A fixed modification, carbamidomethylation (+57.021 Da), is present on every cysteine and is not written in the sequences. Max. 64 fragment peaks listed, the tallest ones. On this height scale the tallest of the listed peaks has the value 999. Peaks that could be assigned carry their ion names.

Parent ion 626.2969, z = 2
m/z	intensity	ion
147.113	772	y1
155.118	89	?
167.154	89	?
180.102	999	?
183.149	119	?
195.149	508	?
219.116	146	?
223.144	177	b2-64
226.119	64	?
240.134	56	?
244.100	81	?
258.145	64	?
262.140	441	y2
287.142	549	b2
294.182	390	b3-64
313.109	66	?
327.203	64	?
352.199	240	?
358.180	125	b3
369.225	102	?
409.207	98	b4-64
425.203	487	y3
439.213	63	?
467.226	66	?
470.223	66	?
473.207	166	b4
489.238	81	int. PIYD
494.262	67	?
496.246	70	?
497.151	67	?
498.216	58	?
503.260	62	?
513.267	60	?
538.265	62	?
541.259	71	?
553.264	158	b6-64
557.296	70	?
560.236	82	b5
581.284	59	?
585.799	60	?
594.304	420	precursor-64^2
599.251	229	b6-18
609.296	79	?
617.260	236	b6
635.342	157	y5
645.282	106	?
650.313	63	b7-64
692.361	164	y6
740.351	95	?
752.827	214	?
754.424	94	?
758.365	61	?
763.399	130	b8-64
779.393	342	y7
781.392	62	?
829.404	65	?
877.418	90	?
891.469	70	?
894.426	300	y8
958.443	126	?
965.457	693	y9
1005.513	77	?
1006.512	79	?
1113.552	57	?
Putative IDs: {"(+26.02)-IM(+15.99)ADSGPIYDK": "90%"}
Modifications: an acetaldehyde adduct on the N-terminus and oxidation on M2 | Monoisotopic mass: 1250.5853 Da | Error: -4.8 ppm | Share of listed intensity explained: 56% | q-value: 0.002 | Source protein: Thrombospondin-1 (Thbs1, P35441) | Location: 1131-1141 | Protein's organism: Mus musculus

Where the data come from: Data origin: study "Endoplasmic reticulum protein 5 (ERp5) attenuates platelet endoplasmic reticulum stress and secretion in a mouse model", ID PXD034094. Taxonomy: Mus musculus. The study asks how loss of the intracellular protein disulphide isomerase ERp5 (Pdia6) affects platelet ER stress and secretion, using mice with a platelet-specific ERp5 knockout (Pf4Cre+/ERp5fl/fl) and wild-type controls. Platelet lysates and thrombin-activated releasates were profiled by label-free proteomics. Digestion: trypsin. Fragmentation was carried out by HCD, with Q Exactive HF as the instrument.